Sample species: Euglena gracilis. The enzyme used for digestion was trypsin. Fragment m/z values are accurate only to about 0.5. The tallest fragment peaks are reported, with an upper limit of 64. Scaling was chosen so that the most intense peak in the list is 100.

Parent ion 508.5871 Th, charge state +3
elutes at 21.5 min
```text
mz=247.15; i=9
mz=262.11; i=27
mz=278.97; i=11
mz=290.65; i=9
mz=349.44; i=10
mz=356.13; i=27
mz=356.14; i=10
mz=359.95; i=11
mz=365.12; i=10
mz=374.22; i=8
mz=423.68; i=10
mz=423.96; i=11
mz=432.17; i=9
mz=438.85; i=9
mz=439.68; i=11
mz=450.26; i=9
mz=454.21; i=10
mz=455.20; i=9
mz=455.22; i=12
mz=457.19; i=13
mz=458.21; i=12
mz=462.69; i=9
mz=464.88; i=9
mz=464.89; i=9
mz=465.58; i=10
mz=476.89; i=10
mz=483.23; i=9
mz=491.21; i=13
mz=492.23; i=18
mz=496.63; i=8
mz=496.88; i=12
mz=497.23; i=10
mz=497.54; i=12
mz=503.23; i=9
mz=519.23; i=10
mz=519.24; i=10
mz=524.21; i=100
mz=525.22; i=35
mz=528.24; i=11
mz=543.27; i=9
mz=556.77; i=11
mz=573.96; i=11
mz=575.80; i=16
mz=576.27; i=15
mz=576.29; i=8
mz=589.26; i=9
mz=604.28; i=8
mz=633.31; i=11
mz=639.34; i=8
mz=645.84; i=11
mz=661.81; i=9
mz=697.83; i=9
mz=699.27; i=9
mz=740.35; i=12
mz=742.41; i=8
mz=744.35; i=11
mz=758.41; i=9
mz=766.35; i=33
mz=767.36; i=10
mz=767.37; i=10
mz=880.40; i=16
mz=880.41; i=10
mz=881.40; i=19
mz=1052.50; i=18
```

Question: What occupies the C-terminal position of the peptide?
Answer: Lysine, written K.

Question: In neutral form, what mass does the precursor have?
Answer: 1522.739 Da, the result of (m/z minus 1.00728) times 3.

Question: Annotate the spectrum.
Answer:
  262.11 y2
  356.13 b3-NH3
  454.21 b4-H2O
  455.22 b4-NH3
  491.21 y7²⁺
  524.21 y4
  525.22 y4 13C
  543.27 b5
  576.27 y9²⁺
  633.31 y10²⁺
  740.35 b7-H2O
  758.41 b7
  766.35 y5
  767.36 y5 13C
  880.40 y6
  1052.50 y8

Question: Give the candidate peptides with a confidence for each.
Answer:
  QMIVATNK[GG]FDDK	secure, 99%

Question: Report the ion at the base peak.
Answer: m/z 524.21 represents y4, namely the last 4 residues (FDDK), charge 1+.

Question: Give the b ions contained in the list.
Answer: b5 and b7.